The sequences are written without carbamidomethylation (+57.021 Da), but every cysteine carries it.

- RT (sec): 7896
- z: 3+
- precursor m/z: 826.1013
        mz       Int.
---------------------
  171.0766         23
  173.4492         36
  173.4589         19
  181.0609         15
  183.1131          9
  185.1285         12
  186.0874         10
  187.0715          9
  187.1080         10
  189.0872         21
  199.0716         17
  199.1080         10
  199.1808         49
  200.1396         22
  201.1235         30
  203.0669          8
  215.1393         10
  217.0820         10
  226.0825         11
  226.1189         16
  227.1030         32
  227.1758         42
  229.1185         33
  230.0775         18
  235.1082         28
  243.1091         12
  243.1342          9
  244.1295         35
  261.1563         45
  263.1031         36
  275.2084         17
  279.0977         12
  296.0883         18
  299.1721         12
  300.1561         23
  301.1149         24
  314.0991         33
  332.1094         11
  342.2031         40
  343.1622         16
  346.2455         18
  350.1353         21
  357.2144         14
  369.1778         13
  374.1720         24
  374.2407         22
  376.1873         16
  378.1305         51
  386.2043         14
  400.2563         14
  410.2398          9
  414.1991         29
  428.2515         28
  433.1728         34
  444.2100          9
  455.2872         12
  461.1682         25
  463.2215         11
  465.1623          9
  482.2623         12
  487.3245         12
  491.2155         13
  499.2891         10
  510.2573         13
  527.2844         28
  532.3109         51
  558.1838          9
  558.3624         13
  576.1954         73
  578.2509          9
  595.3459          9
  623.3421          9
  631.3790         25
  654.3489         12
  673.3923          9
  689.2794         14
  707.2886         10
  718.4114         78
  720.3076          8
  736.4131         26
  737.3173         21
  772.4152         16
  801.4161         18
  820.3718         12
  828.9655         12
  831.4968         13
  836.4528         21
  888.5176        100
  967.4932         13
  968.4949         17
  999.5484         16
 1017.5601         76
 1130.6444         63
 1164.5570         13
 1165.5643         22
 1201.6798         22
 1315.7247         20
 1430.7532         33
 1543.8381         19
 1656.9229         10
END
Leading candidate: ESDFDLILLDNALEGISVGEAKK
Estimated confidence: secure
Calculated monoisotopic mass: 2475.2744 Da
Mass error: +3.1 ppm
Share of listed intensity explained: 52%
Bond coverage: 17 of 22
Precursor neutral mass: 2475.282 Da
Order not fixed by the main ion series: E1-S2, F4-L6, G19-E20
Peak labels:
- 189.0872: a2
- 199.0716: b2-18
- 217.0820: b2
- 226.1189: internal-SVG-18
- 244.1295: internal-SVG
- 275.2084: y2
- 299.1721: internal-NAL
- 300.1561: internal-LEG
- 301.1149: internal-DNA
- 314.0991: b3-18
- 332.1094: b3
- 342.2031: internal-DLI
- 343.1622: internal-LDN
- 346.2455: y3
- 350.1353: internal-SDF
- 357.2144: internal-GISV
- 376.1873: internal-FDL
- 378.1305: internal-DFD
- 386.2043: internal-GEAK
- 414.1991: internal-LDNA
- 455.2872: internal-DLIL
- 461.1682: b4-18
- 465.1623: internal-SDFD
- 491.2155: internal-DFDL
- 532.3109: y5
- 576.1954: b5-18
- 631.3790: y6
- 689.2794: b6-18
- 707.2886: b6
- 718.4114: y7
- 772.4152: y15(2+)
- 820.3718: b7
- 828.9655: y16(2+)
- 831.4968: y8
- 888.5176: y9
- 1017.5601: y10
- 1130.6444: y11
- 1201.6798: y12
- 1315.7247: y13
- 1430.7532: y14
- 1543.8381: y15
- 1656.9229: y16

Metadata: The sample under study is from Fusobacterium nucleatum subsp. nucleatum ATCC 23726. The sample: strain: ATCC 23726; material: cells; genome: NZ_CP028109.1. Enzyme used for proteolysis: trypsin. MS2 spectra: HCD, acquired on Orbitrap Fusion.